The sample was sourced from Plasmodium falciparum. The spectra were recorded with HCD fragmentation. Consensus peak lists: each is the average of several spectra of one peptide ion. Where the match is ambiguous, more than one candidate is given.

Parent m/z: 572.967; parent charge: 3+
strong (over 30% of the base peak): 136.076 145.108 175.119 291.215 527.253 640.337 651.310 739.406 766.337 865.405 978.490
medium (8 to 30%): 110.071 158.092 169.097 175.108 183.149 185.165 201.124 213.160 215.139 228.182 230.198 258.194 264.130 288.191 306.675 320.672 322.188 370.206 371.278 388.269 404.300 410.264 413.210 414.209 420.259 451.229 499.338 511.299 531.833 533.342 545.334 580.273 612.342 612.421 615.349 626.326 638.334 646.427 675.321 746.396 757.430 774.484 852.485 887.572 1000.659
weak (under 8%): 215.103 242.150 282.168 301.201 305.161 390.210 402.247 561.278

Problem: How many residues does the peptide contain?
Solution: The peptide has 13 residues.

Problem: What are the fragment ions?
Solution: imm. H = 110.071 | cleaved tag = 145.108 | y1-NH3 = 158.092 | y1 = 175.119 | int. IV-CO = 185.165 | int. IV = 213.160 | int. VD = 215.103 | b3²⁺ = 264.130 | b1 = 282.168 | y2-NH3 = 305.161 | b4²⁺ = 320.672 | y2 = 322.188 | b5²⁺ = 370.206 | b2 = 413.210 | y3 = 451.229 | b3 = 527.253 | y4 = 580.273 | a4 = 612.342 | b4 = 640.337 | y5 = 651.310 | b5 = 739.406 | y6 = 766.337 | b6 = 852.485 | y7 = 865.405 | y8 = 978.490

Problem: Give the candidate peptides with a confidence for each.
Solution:
- [iTRAQ4plex]-HMNIVLVDAEEFR, probability 0.99

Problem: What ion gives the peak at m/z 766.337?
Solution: At m/z 766.337 the ion is y6, which denotes the last 6 residues (DAEEFR), charge 1+.

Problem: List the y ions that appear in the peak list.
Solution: y1, y2, y3, y4, y5, y6, y7 and y8.

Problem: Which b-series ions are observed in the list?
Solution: b1, b2, b3, b4, b5 and b6.